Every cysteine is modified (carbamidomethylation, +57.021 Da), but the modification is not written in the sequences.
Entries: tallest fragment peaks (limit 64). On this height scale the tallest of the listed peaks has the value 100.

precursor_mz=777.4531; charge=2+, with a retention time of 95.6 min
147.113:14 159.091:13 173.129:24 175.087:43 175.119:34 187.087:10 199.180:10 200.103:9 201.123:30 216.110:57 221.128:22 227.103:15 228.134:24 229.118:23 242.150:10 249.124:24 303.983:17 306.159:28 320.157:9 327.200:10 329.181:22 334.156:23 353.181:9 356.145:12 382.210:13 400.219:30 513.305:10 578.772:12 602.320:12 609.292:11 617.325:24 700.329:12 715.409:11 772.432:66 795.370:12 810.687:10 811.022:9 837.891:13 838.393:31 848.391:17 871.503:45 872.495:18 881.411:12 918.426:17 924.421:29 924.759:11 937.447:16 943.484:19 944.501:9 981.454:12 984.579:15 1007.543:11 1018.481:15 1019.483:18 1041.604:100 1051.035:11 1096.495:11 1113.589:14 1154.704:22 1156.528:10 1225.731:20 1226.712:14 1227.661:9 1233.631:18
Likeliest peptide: SLQALGLVGLQEAVR 99%
Elemental formula: C68H120N20O21; Calculated monoisotopic mass: 1552.8937 Da; Share of listed intensity explained: 37%; Bond coverage: 10 of 14; From protein: ER membrane protein complex subunit 1 (EMC1, A0A3Q1M901); Location: 168-182; Protein's organism: Bos taurus; Precursor neutral mass: 1552.892 Da; Residues whose order the peaks leave open: S1-L2, Q11-V14
Peak assignments:
147.113 14 n/a
159.091 13 n/a
173.129 24 a2
175.087 43 n/a
175.119 34 y1
187.087 10 n/a
199.180 10 n/a
200.103 9 n/a
201.123 30 b2
216.110 57 n/a
221.128 22 n/a
227.103 15 n/a
228.134 24 n/a
229.118 23 n/a
242.150 10 int ALG
249.124 24 n/a
303.983 17 n/a
306.159 28 n/a
320.157 9 n/a
327.200 10 n/a
329.181 22 b3
334.156 23 n/a
353.181 9 n/a
356.145 12 n/a
382.210 13 b4-H2O
400.219 30 b4
513.305 10 b5
578.772 12 n/a
602.320 12 y5
609.292 11 n/a
617.325 24 n/a
700.329 12 n/a
715.409 11 y6
772.432 66 y7
795.370 12 n/a
810.687 10 n/a
811.022 9 n/a
837.891 13 n/a
838.393 31 n/a
848.391 17 n/a
871.503 45 y8
872.495 18 n/a
881.411 12 n/a
918.426 17 n/a
924.421 29 n/a
924.759 11 n/a
937.447 16 n/a
943.484 19 n/a
944.501 9 n/a
981.454 12 n/a
984.579 15 y9
1007.543 11 n/a
1018.481 15 n/a
1019.483 18 n/a
1041.604 100 y10
1051.035 11 n/a
1096.495 11 n/a
1113.589 14 n/a
1154.704 22 y11
1156.528 10 n/a
1225.731 20 y12
1226.712 14 n/a
1227.661 9 n/a
1233.631 18 n/a

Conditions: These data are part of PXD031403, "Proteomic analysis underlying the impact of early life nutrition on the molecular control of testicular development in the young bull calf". The sample originates from Bos taurus. Experimental condition: material: testes parenchyma. The peptides come from proteins digested with trypsin. The peptide ions were fragmented by HCD; the mass spectrometer was Q Exactive.